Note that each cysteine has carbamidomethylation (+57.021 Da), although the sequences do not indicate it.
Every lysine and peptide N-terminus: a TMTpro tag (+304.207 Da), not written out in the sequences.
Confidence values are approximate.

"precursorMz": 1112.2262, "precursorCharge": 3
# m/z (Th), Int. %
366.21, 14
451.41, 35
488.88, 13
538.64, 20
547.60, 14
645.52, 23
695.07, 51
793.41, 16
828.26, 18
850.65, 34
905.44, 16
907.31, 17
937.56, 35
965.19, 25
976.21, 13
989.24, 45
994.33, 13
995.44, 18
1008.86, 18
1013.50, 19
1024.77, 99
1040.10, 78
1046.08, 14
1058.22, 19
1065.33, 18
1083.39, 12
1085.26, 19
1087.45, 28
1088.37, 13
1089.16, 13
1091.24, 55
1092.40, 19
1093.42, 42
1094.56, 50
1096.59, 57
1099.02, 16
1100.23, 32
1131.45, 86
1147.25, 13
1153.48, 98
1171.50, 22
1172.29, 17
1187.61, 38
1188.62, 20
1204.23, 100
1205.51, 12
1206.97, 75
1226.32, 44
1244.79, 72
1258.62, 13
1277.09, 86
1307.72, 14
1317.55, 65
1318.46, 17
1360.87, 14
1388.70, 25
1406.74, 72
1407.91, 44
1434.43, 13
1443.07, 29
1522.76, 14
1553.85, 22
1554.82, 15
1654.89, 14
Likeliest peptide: NASTDNSVITVFTGTGDYYSSGNDLK
Match confidence: 0.99
Modified residues: only the fixed ones
Molecular formula: C132[13C]14H226N32[15N]4O52
Calculated mass: 3333.6498 Da
Precursor mass error: +2.1 ppm
Explained intensity: 33%
From protein: Enoyl-CoA delta isomerase 3, peroxisomal (Eci3, Q78JN3)
Precursor neutral mass: 3333.657 Da
Interpreted peaks: y1 (451.41) | b5 or y4 (793.41) | b13(2+) (828.26) | y5 (850.65) | b15(2+) or b6 (907.31) | y6 (937.56) | y15(2+) (965.19) | b7 (994.33) | y7 (1024.77) | y17(2+) (1065.33) | b8 (1093.42) | b19-H2O(2+) (1147.25) | y19(2+) (1171.50) | y8 (1187.61) | y8 isotope (1188.62) | b10 (1307.72) | b11-H2O (1388.70) | b11 (1406.74) | b11 isotope (1407.91) | b25(2+) (1443.07) | y11 (1522.76) | b12 (1553.85) | b12 isotope (1554.82) | b13 (1654.89)

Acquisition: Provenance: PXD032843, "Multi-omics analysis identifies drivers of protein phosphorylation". Source organism: Mus musculus. Protease used: trypsin. Fragmentation mode: CID. Fragments were measured at unit resolution, so match them within 0.5 m/z.